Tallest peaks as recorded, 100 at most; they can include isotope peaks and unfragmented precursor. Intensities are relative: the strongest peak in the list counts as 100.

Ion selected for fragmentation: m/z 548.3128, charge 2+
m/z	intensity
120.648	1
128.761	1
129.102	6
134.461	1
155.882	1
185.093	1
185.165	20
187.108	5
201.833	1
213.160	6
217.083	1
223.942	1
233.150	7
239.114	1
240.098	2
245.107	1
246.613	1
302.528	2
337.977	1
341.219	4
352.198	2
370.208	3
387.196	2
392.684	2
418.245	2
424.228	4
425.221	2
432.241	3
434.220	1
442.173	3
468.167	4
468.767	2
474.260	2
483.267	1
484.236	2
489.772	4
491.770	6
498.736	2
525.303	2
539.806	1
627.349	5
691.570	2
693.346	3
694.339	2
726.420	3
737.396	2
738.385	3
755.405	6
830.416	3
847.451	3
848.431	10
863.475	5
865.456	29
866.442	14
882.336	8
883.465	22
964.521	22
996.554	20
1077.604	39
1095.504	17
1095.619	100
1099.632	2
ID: VLQQKEHTI (prob. 0.99)
Modified residues: none | Formula: C48H82N14O15 | Explained intensity: 64% | Bond coverage: 7 of 8 | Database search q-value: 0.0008 | From protein: Interferon-induced 35 kDa protein (IFI35, P80217) | Organism: Homo sapiens | Observed mass: 1094.611 Da | Order not fixed by the main ion series: K5-E6
Explained peaks: 185.165: a2, 213.160: b2, 233.150: y2, 239.114: int(HT), 341.219: b3, 352.198: y3-H2O, 370.208: y3, 432.241: b7(2+), 489.772: y8-H2O(2+), 627.349: y5, 726.420: b6, 737.396: y6-H2O, 738.385: y6-NH3, 755.405: y6, 863.475: b7, 865.456: y7-H2O, 866.442: y7-NH3, 883.465: y7, 964.521: b8, 996.554: y8, 1095.619: precursor

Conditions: The sample was obtained from Homo sapiens. The peptides were not produced by a protease digestion step. The peptides were measured on Orbitrap Ascend.